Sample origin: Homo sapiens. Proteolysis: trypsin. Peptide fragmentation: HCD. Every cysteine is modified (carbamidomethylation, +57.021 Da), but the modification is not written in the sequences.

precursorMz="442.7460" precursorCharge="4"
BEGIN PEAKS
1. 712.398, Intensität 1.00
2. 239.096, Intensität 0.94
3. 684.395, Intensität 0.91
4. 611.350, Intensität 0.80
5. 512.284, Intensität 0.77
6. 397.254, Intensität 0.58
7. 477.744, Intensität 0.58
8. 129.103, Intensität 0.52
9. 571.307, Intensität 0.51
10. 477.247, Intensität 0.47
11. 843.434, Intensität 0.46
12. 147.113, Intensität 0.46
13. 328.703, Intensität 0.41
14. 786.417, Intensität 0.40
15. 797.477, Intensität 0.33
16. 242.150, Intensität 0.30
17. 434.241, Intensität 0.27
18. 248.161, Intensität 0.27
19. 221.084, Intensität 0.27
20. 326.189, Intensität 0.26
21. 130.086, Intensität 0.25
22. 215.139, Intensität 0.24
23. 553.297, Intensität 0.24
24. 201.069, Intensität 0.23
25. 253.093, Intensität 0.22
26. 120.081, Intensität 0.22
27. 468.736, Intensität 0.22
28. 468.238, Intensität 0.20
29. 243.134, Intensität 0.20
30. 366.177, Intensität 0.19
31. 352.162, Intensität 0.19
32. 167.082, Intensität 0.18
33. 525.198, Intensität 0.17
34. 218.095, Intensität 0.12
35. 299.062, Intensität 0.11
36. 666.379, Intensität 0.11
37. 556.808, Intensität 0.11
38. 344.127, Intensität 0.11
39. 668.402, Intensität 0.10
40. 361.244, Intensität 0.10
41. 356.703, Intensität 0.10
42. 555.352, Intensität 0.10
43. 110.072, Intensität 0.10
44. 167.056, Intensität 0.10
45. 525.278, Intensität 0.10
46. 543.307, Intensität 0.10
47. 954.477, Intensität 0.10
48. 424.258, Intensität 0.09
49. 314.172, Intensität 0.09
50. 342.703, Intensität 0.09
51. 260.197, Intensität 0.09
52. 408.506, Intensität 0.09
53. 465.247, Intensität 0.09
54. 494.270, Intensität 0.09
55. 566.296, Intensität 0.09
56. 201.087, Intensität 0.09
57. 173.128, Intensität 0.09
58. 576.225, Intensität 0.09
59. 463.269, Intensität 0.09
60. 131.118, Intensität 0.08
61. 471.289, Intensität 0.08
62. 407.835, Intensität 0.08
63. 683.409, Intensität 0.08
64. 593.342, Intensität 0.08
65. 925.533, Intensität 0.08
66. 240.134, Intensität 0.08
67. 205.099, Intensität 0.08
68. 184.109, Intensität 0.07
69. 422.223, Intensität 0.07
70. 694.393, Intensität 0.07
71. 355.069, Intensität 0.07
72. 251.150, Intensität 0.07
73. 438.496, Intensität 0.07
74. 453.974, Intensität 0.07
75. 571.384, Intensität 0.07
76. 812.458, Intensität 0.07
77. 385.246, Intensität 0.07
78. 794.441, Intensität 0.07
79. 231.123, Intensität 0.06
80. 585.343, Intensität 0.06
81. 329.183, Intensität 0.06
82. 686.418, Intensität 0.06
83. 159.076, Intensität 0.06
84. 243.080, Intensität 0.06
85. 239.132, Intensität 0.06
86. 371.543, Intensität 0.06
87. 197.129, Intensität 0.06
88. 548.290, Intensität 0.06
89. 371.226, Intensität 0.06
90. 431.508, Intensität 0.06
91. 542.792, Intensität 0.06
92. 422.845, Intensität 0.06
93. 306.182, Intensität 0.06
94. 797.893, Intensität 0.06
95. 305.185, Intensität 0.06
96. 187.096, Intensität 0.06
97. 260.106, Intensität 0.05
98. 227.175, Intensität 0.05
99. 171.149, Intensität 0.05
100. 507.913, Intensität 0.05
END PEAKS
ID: LEKAEILQMTVDHLK
How sure: high
Chemical formula: C78H134N20O24S | Theoretical neutral mass: 1766.9601 Da | Error: -2.9 ppm | Observed mass: 1766.955 Da
Ion assignments: 147.11 y1, 260.20 y2, 397.25 y3, 512.28 y4, 611.35 y5, 306.18 y5(2+), 712.40 y6, 356.70 y6(2+), 843.43 y7, 422.22 y7(2+), 542.79 y9(2+), 243.13 b2, 371.23 b3, 571.31 b5, 684.40 b6, 342.70 b6(2+), 797.48 b7, 925.53 b8, 463.27 b8(2+), 129.10 y1-H2O, 130.09 y1-NH3, 494.27 y4-H2O, 593.34 y5-H2O, 694.39 y6-H2O, 954.48 y8-NH3, 477.25 y8-H2O(2+), 477.74 y8-NH3(2+), 424.26 b4-H2O, 553.30 b5-H2O, 666.38 b6-H2O, 215.14 a2, 438.50 parent-NH3(4+), 201.09 int(AE), 227.18 int(IL), 242.15 int(LQ), 251.15 int(HL), 253.09 int(DH), 260.11 int(QM), 314.17 int(AEI), 329.18 int(EKA), 352.16 int(VDH), 366.18 int(DHL), 465.25 int(VDHL), 110.07 imm. H